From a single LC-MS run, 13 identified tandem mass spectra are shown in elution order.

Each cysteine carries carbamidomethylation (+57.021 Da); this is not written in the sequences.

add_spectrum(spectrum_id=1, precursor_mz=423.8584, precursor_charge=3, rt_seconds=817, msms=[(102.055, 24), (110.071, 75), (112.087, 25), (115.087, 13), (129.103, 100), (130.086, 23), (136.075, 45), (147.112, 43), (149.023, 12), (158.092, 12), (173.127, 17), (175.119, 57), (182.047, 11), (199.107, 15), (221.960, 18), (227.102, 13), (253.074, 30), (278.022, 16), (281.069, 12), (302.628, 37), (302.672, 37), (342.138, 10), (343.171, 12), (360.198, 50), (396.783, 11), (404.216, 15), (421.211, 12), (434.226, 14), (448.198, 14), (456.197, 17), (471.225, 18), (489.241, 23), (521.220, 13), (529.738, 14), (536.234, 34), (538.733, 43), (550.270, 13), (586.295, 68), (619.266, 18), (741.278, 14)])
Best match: KYEDM(+15.99)PENAR with an M+1 precursor - 0.99
Share of listed intensity explained: 37% | Source protein: Adenylosuccinate synthetase (EmuJ_001056900, A0A068YL28) | Position in protein: 379-388 | Species: Echinococcus multilocularis
Peaks accounted for: {"imm E": 102.055, "imm R-NH3": 112.087, "imm Y": 136.075, "y1-NH3+": 158.092, "y1+": 175.119, "b5++": 342.138, "y3-NH3+": 343.171, "y3+": 360.198, "b3+": 421.211, "y4-H2O+": 471.225, "y4+": 489.241, "b4+": 536.234, "y5+": 586.295}

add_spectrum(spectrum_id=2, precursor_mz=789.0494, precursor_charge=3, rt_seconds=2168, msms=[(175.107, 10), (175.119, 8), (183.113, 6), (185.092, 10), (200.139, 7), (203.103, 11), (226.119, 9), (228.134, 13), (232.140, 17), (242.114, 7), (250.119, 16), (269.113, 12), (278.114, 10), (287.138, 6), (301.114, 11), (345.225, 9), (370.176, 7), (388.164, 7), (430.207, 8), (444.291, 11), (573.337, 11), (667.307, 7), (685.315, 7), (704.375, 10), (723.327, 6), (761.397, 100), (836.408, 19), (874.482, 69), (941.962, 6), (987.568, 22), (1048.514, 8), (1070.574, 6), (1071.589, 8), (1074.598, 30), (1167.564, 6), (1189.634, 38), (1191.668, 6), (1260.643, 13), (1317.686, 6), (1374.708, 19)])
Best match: GAVCPTHLPKPGFQMGFGVNYS with an M+1 precursor - 0.90
Share of listed intensity explained: 13% | Source protein: Sorting and assembly machinery component 50 (EmuJ_000320200, A0A068Y267) | Position in protein: 470-491 | Species: Echinococcus multilocularis
Peaks accounted for: {"a3+": 200.139, "b3+": 228.134, "y2+": 269.113, "b4+": 388.164, "b7+": 723.327, "b8+": 836.408, "b18++": 941.962, "b20++": 1048.514}

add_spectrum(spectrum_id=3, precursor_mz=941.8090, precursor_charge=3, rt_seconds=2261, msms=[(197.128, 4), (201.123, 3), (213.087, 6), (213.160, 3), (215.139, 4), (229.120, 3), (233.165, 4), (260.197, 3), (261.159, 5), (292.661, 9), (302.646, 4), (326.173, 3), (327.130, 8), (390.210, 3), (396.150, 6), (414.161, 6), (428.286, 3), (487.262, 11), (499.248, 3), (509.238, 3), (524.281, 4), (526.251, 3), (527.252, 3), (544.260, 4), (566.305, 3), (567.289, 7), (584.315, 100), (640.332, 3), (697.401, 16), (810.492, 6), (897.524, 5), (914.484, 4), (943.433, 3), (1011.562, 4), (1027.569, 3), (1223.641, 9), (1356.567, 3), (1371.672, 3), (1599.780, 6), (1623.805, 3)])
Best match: LTEAEIKELNDDIDPDNSLLPPSQR with an M+1 precursor - 0.99
Share of listed intensity explained: 84%
Peaks accounted for: {"b2-H2O+": 197.128, "SL internal": 201.123, "DP internal": 213.087, "b2+": 215.139, "DI internal": 229.120, "y5++": 292.661, "b3-H2O+": 326.173, "PDN internal": 327.130, "y3+": 390.210, "PDNS internal": 414.161, "y4+": 487.262, "b5-H2O+": 526.251, "b5-H2O+ isotope": 527.252, "b5+": 544.260, "y5-H2O+": 566.305, "y5-NH3+": 567.289, "y5+": 584.315, "PDNSLL internal": 640.332, "y6+": 697.401, "y7+": 810.492, "y8+": 897.524, "b8+": 914.484, "y9+": 1011.562, "b9+": 1027.569, "y11+": 1223.641, "b12+": 1371.672, "b14+": 1599.780}

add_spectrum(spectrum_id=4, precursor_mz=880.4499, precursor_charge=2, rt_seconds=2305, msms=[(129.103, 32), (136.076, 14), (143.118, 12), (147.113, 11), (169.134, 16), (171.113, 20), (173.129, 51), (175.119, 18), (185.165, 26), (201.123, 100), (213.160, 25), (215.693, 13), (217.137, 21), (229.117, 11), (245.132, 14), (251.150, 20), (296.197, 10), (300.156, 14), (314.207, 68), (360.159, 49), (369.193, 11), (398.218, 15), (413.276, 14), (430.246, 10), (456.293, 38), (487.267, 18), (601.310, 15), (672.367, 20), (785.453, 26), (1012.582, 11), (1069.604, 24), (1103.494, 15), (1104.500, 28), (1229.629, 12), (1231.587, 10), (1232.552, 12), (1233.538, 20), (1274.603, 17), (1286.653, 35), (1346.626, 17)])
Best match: IMDIGCGGGILSEPLAR with an M+1 precursor - 0.99
Share of listed intensity explained: 38% | Source protein: Ubiquinone biosynthesis O-methyltransferase, mitochondrial (EmuJ_001016800, A0A068YGK8) | Position in protein: 86-102 | Species: Echinococcus multilocularis
Peaks accounted for: {"y1+": 175.119, "a2+": 217.137, "b2+": 245.132, "ILS-H2O internal": 296.197, "ILS internal": 314.207, "b3+": 360.159, "y4+": 456.293, "y6+": 672.367, "y7+": 785.453, "y10+": 1012.582, "y11+": 1069.604, "y12+": 1229.629, "y13+": 1286.653}

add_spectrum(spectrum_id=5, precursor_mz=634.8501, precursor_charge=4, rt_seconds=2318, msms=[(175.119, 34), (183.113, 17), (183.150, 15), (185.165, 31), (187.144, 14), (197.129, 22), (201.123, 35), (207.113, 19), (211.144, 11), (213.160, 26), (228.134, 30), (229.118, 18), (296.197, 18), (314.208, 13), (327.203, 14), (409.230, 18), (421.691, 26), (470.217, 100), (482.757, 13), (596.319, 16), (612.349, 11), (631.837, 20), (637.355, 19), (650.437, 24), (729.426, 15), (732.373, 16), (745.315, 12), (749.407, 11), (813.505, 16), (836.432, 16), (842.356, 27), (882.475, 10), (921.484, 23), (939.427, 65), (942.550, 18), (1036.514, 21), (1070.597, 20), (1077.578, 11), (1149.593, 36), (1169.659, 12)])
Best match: IDYLRYPLDLPVLQSHGASLHK with an M+1 precursor - 0.90
Share of listed intensity explained: 27% | Source protein: Ng dimethylarginine dimethylaminohydrolase (EmuJ_000423300, A0A068Y1Q5) | Position in protein: 231-252 | Species: Echinococcus multilocularis
Peaks accounted for: {"a2+": 201.123, "b2+": 229.118, "y9++": 482.757, "YLRY internal": 596.319, "y6+": 612.349, "b10++": 631.837, "y12++": 637.355, "y7-NH3+": 732.373, "y7+": 749.407, "y8+": 836.432, "b7+": 921.484, "y10+": 1077.578, "b9+": 1149.593}

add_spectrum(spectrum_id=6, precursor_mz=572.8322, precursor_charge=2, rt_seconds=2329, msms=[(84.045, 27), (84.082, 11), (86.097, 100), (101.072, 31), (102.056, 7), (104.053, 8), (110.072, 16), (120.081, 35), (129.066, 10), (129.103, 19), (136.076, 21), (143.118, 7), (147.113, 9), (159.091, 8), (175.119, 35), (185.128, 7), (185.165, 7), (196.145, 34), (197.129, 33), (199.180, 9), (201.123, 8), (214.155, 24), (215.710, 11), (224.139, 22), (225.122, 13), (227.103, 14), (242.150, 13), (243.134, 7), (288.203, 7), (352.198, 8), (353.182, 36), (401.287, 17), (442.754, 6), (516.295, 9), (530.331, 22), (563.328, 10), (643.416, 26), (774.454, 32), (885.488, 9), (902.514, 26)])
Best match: QLQMLELIR with an M+1 precursor - 0.99
Share of listed intensity explained: 65% | Source protein: Ran binding protein 9 (EmuJ_001047200, A0A068YDU5) | Position in protein: 128-136 | Species: Echinococcus multilocularis
Peaks accounted for: {"imm E-H2O": 84.045, "imm L/I": 86.097, "a1+": 101.072, "imm E": 102.056, "imm M": 104.053, "y1+": 175.119, "a2+": 214.155, "b2-H2O+": 224.139, "b2-NH3+": 225.122, "b2+": 242.150, "LE internal": 243.134, "y2+": 288.203, "b3-H2O+": 352.198, "b3-NH3+": 353.182, "y3+": 401.287, "y7-H2O++": 442.754, "y4+": 530.331, "precursor-H2O++": 563.328, "y5+": 643.416, "y6+": 774.454, "y7-NH3+": 885.488, "y7+": 902.514}

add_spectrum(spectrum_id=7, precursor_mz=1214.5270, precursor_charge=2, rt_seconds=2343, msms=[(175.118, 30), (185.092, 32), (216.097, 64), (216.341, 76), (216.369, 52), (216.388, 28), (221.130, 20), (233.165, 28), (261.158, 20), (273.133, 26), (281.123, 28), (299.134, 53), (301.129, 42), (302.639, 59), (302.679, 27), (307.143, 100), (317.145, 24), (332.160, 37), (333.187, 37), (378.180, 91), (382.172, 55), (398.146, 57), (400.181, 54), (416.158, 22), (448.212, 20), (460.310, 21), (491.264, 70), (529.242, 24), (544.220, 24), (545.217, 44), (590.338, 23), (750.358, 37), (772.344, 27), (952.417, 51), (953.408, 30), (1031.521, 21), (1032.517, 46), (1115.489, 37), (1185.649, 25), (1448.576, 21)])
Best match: TNTTFLEGDDFAYSDCVLACK with an M+1 precursor - 0.90
Share of listed intensity explained: 38% | Source protein: Chloride intracellular channel exc 4 (EmuJ_000110300, A0A087VYW9) | Position in protein: 151-171 | Species: Echinococcus multilocularis
Peaks accounted for: {"b2+": 216.097, "b3-H2O+": 299.134, "y2+": 307.143, "b3+": 317.145, "y3+": 378.180, "b4-H2O+": 400.181, "y4+": 491.264, "y5+": 590.338, "y6+": 750.358, "y8+": 952.417, "y9+": 1115.489}

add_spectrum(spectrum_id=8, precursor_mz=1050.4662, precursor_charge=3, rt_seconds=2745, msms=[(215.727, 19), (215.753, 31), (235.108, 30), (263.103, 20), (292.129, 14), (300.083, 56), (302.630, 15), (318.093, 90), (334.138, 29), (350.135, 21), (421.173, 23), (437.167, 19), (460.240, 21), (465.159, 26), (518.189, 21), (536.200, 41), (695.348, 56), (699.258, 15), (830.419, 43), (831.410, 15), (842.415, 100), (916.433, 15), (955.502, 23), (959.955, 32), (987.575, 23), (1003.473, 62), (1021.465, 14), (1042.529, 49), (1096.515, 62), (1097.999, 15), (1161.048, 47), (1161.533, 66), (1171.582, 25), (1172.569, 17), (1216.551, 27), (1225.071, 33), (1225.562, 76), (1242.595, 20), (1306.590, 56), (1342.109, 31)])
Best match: DSDFAYQEWSSGDRNFAESIFGFNTTR with an M+2 precursor - 0.99
Share of listed intensity explained: 83% | Source protein: Protein tumorous imaginal discs (EmuJ_001009900, A0A068YC75) | Position in protein: 132-158 | Species: Echinococcus multilocularis
Peaks accounted for: {"AY internal": 235.108, "DF internal": 263.103, "YQ internal": 292.129, "b3-H2O+": 300.083, "b3+": 318.093, "DFA internal": 334.138, "SDF internal": 350.135, "YQE internal": 421.173, "a4+": 437.167, "b4+": 465.159, "b5-H2O+": 518.189, "b5+": 536.200, "y6+": 695.348, "b6+": 699.258, "y14++": 830.419, "y7+": 842.415, "y16++": 916.433, "y8+": 955.502, "y17++": 959.955, "y18++": 1003.473, "y9+": 1042.529, "y19++": 1096.515, "y20++": 1161.048, "y10+": 1171.582, "y21-NH3++": 1216.551, "y21++": 1225.071, "y11-NH3+": 1225.562, "y11+": 1242.595, "y22++": 1306.590, "y23++": 1342.109}

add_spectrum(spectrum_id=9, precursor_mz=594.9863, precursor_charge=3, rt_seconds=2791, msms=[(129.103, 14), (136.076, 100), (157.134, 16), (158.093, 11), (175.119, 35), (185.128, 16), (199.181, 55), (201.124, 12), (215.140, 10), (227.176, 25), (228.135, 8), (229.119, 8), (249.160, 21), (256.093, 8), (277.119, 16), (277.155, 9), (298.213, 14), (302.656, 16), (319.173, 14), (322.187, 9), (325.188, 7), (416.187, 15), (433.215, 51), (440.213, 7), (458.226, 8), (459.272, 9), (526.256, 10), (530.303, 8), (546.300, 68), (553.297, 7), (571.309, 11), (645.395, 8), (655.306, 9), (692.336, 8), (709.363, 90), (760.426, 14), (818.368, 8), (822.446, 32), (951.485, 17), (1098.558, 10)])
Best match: IIALDSAFEIYLNGSR with an M+1 precursor - 0.99
Share of listed intensity explained: 80% | Source protein: Galectin carbohydrate recognition domain (EmuJ_000226500, A0A087W1R9) | Position in protein: 99-114 | Species: Echinococcus multilocularis
Peaks accounted for: {"imm Y": 136.076, "IA-CO internal": 157.134, "y1-NH3+": 158.093, "y1+": 175.119, "IA internal": 185.128, "a2+": 199.181, "LD-CO internal": 201.124, "b2+": 227.176, "LN internal": 228.135, "LD internal": 229.119, "IY-CO internal": 249.160, "FE internal": 277.119, "IY internal": 277.155, "b3+": 298.213, "y3+": 319.173, "y4-NH3+": 416.187, "y4+": 433.215, "y5+": 546.300, "y6-NH3+": 692.336, "y6+": 709.363, "y7+": 822.446, "y8+": 951.485, "y9+": 1098.558}

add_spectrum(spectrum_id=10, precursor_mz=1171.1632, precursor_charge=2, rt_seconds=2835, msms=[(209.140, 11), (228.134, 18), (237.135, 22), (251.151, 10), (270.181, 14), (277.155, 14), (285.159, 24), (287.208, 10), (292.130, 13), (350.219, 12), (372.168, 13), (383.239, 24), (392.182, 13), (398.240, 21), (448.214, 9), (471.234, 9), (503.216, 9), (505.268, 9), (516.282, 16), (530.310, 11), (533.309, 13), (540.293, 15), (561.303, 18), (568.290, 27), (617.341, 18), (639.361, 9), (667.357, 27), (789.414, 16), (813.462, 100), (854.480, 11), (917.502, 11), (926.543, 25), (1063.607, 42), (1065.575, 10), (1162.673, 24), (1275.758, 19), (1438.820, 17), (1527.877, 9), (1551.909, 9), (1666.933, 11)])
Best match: LGVQYLDLYLVHLPVSFHVK with an M+1 precursor - 0.99
Share of listed intensity explained: 81% | Source protein: Aldo keto reductase (EmuJ_000156200, A0A087W016) | Position in protein: 102-121 | Species: Echinococcus multilocularis
Peaks accounted for: {"VH-CO internal": 209.140, "VQ internal": 228.134, "VH internal": 237.135, "HL internal": 251.151, "b3+": 270.181, "YL internal": 277.155, "QY internal": 292.130, "LVH internal": 350.219, "SFH internal": 372.168, "y3+": 383.239, "YLD internal": 392.182, "b4+": 398.240, "VSFH internal": 471.234, "YLDL internal": 505.268, "y4+": 530.310, "a5+": 533.309, "b5+": 561.303, "PVSFH internal": 568.290, "y5+": 617.341, "PVSFHV internal": 667.357, "b7+": 789.414, "y7+": 813.462, "y8+": 926.543, "y9+": 1063.607, "y10+": 1162.673, "y11+": 1275.758, "y12+": 1438.820, "y13+": 1551.909, "y14+": 1666.933}

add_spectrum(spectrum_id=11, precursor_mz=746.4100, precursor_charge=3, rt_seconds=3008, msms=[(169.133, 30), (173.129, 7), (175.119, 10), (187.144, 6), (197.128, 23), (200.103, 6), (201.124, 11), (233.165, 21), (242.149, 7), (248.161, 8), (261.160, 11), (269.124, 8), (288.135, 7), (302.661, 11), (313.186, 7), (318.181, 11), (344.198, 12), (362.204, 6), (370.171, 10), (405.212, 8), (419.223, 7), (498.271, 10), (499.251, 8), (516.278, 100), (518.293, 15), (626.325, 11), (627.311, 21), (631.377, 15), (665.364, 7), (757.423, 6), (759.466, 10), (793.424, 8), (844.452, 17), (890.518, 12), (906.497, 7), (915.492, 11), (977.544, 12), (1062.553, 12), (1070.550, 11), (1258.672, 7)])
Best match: FLGLYAQLAPVFASLQPGNTK with an M+2 precursor - 0.99
Share of listed intensity explained: 82% | Source protein: Lancl1 protein (A0A068Y2D6) | Position in protein: 135-155 | Species: Echinococcus multilocularis
Peaks accounted for: {"PV-CO internal": 169.133, "SL-CO internal": 173.129, "PV internal": 197.128, "AQ internal": 200.103, "SL internal": 201.124, "a2+": 233.165, "QL internal": 242.149, "y2+": 248.161, "b2+": 261.160, "PGN internal": 269.124, "AQL internal": 313.186, "b3+": 318.181, "y3-H2O+": 344.198, "y3+": 362.204, "PGNT internal": 370.171, "GLYA internal": 405.212, "y4+": 419.223, "y5-H2O+": 498.271, "y5-NH3+": 499.251, "y5+": 516.278, "y6-H2O+": 626.325, "y6-NH3+": 627.311, "b6+": 665.364, "y7+": 757.423, "b7+": 793.424, "y8+": 844.452, "b8+": 906.497, "y9+": 915.492, "b9+": 977.544, "y10+": 1062.553, "y12+": 1258.672}

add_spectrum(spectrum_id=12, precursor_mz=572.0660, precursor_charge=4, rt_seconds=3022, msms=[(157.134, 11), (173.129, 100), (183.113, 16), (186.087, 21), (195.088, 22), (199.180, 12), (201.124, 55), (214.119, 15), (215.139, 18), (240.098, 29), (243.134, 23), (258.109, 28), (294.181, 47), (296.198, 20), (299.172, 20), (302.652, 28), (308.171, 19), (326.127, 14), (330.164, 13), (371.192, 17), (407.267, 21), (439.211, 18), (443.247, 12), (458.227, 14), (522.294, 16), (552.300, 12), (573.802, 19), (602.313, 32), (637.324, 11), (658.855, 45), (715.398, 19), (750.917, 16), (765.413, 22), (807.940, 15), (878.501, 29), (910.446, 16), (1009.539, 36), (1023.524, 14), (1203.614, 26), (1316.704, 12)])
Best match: ISLEQVNAIIGHMIKDDIFK with an M+1 precursor - 0.99
Share of listed intensity explained: 90% | Source protein: COP9 signalosome complex subunit 5 (EmuJ_000831400, A0A068Y7G0) | Position in protein: 331-350 | Species: Echinococcus multilocularis
Peaks accounted for: {"a2+": 173.129, "b2-H2O+": 183.113, "NA internal": 186.087, "GH internal": 195.088, "b2+": 201.124, "VN internal": 214.119, "LE-CO internal": 215.139, "EQ-H2O internal": 240.098, "LE internal": 243.134, "EQ internal": 258.109, "y2+": 294.181, "b3-H2O+": 296.198, "NAI internal": 299.172, "IGH internal": 308.171, "GHM internal": 326.127, "SLE internal": 330.164, "LEQ internal": 371.192, "y3+": 407.267, "IGHM internal": 439.211, "b4+": 443.247, "SLEQ internal": 458.227, "y4+": 522.294, "y9++": 573.802, "y10++": 602.313, "y5+": 637.324, "y11++": 658.855, "y12++": 715.398, "y13++": 750.917, "y6+": 765.413, "y14++": 807.940, "y7+": 878.501, "y8+": 1009.539, "y10+": 1203.614, "y11+": 1316.704}

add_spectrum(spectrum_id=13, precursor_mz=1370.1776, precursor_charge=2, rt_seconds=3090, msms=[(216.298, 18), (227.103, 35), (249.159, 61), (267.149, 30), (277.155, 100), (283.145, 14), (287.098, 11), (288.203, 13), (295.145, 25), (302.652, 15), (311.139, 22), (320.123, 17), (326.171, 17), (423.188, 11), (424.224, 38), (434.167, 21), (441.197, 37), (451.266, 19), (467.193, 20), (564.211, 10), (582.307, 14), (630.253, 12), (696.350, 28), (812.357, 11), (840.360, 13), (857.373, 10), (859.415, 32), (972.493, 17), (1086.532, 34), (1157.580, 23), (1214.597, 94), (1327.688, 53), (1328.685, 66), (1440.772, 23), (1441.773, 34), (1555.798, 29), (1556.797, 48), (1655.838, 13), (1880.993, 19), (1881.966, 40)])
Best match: IYFFGDNPEVDILGANLYNMYLR with an M+2 precursor - 0.99
Share of listed intensity explained: 87% | Source protein: Cat eye syndrome critical region protein 5 (EmuJ_000771600, A0A068YD55) | Position in protein: 311-333 | Species: Echinococcus multilocularis
Peaks accounted for: {"PE internal": 227.103, "a2+": 249.159, "FF-CO internal": 267.149, "b2+": 277.155, "YF-CO internal": 283.145, "GDN internal": 287.098, "y2+": 288.203, "FF internal": 295.145, "YF internal": 311.139, "FGD internal": 320.123, "PEV internal": 326.171, "b3+": 424.224, "FGDN internal": 434.167, "PEVD internal": 441.197, "y3+": 451.266, "FFGD internal": 467.193, "y4+": 582.307, "y5+": 696.350, "b7-NH3+": 840.360, "b7+": 857.373, "y6+": 859.415, "y7+": 972.493, "y8+": 1086.532, "y9+": 1157.580, "y10+": 1214.597, "y11+": 1327.688, "y11+ isotope": 1328.685, "y12+": 1440.772, "y12+ isotope": 1441.773, "y13+": 1555.798, "y13+ isotope": 1556.797}

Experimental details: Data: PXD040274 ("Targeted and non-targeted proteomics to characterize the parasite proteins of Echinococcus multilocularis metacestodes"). This one is from Echinococcus multilocularis. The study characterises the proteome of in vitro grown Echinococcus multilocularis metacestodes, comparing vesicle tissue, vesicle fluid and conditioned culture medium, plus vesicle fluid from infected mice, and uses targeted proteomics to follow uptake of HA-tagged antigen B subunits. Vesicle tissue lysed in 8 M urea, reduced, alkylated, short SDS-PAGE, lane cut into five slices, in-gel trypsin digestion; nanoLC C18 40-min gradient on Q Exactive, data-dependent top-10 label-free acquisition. Sample details: material: metacestode vesicle tissue; method: nanoLC C18, Q Exactive, data-dependent label-free. Enzymatic digestion was performed using trypsin. How were the ions fragmented? By HCD.